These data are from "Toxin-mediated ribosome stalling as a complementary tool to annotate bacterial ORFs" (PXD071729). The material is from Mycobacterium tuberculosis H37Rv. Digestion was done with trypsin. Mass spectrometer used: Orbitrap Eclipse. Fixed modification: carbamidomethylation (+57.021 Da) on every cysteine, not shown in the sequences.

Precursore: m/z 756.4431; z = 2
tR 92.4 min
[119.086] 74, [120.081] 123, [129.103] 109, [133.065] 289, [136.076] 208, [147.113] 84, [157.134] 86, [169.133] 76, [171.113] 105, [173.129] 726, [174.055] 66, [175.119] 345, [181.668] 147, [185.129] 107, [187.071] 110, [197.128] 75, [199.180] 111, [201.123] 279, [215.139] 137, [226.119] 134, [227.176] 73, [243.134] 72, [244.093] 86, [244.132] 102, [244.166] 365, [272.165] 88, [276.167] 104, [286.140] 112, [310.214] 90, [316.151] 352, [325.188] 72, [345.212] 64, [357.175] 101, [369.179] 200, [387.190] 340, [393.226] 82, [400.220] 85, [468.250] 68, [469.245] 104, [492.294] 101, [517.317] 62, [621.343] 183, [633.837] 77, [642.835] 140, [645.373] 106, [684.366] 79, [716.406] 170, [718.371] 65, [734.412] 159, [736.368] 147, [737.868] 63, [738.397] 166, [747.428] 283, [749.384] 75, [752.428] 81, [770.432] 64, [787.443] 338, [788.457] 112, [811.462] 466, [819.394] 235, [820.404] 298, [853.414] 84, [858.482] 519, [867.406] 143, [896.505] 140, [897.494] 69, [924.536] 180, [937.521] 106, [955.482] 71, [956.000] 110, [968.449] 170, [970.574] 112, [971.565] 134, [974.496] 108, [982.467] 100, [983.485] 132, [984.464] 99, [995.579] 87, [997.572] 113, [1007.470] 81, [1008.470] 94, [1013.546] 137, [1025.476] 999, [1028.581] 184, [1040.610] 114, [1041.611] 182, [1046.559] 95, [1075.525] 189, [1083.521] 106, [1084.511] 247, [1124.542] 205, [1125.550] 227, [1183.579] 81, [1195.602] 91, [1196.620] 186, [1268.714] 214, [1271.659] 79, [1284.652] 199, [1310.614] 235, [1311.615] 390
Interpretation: RVAEVVLETLGTPK [90%]
Molecular formula: C67H118N18O21
Calculated mass: 1510.8719 Da
Error: -0.2 ppm
Explained intensity: 12%
Backbone bonds with an ion: 6 of 13
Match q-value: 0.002
Protein: Transcriptional regulatory protein PdtaR (pdtaR, P9WGM3)
Protein positions: 190-203
Precursor neutral mass: 1510.872 Da
Peak annotations: 129.10 is y1-H2O, 147.11 is y1, 244.17 is y2, 345.21 is y3, 747.43 is p-H2O(2+), 858.48 is y8, 896.51 is b8, 997.57 is b9, 1268.71 is b12
Likely co-fragmented peptide: LTGQTVAVVGSGPAGLAAAQQLTR [z=3] - 175.12 is y1, 215.14 is b2, 276.17 is y2, 400.22 is b4, 716.41 is y6, 787.44 is y7, 971.57 is y9, 1028.58 is y10